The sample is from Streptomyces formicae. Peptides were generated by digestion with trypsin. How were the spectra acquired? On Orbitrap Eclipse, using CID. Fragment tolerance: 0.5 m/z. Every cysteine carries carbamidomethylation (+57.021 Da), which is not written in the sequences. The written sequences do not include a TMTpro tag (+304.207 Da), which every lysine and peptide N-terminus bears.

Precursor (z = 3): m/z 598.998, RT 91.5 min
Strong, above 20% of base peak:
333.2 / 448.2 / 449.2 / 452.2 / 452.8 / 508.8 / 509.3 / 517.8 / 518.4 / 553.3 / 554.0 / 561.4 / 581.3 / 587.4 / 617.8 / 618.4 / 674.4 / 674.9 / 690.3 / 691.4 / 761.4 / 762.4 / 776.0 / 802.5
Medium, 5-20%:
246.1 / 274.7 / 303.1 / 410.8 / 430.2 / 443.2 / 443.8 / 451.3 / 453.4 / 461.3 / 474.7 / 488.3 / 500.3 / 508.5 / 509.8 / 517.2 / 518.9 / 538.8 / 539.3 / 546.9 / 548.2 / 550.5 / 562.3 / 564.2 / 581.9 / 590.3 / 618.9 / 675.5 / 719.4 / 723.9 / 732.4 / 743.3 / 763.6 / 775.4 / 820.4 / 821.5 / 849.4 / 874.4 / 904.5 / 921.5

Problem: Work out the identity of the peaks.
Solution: 246.1 -> y2 +AR; 333.2 -> y3 +S; 448.2 -> y4 +D; 561.4 -> y5 +L; 690.3 -> y6 +E; 761.4 -> y7 +A; 874.4 -> y8 +L; 488.3 -> y9^2 +T; 538.8 -> y10^2 +T; 719.4 -> b4; 820.4 -> b5 +T; 921.5 -> b6 +T; 517.8 -> b7^2 +L; 553.3 -> b8^2 +A; 617.8 -> b9^2 +E; 674.4 -> b10^2 +L; 775.4 -> b12^2 +DS; 430.2 -> y4-H2O; 743.3 -> y7-H2O; 508.8 -> b7-H2O^2; 449.2 -> y4 13C; 562.3 -> y5 13C

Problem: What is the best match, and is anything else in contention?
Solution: DSVITTLAELDSAR, secure, 99%